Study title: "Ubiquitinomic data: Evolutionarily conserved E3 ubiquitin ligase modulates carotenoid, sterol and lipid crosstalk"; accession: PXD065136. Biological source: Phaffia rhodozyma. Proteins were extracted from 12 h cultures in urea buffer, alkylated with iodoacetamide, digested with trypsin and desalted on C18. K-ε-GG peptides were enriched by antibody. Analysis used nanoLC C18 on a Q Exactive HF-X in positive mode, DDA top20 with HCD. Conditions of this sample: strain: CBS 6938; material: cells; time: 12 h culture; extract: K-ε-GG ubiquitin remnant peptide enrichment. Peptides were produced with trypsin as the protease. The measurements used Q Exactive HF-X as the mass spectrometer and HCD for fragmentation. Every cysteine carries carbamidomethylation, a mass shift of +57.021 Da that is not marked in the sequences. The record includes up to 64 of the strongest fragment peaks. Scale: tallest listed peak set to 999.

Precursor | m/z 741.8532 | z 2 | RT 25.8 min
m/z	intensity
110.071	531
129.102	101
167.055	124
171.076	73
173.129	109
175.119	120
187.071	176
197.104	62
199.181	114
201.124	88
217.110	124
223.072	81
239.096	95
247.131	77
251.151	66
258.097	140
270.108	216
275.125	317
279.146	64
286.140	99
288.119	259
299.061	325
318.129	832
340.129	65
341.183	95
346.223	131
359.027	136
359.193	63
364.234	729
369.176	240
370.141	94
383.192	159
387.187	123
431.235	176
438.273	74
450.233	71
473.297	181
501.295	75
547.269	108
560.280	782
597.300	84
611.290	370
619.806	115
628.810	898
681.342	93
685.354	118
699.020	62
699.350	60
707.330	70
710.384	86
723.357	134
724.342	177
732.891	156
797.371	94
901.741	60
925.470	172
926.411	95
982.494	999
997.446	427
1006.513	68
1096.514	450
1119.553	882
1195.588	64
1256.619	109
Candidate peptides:
  GETVVAEDEDYKK [99%]
PTMs: none
Monoisotopic mass: 1481.6886 Da
Residues the ladder does not order: G1-E2, D8-D10, Y11-K13
Marked peaks: 438.273 is y3, 797.371 is y6, 926.411 is y7, 997.446 is y8, 1096.514 is y9, 1195.588 is y10, 187.071 is b2, 288.119 is b3, 387.187 is b4, 129.102 is y1-H2O, 270.108 is b3-H2O, 369.176 is b4-H2O, 359.193 is a4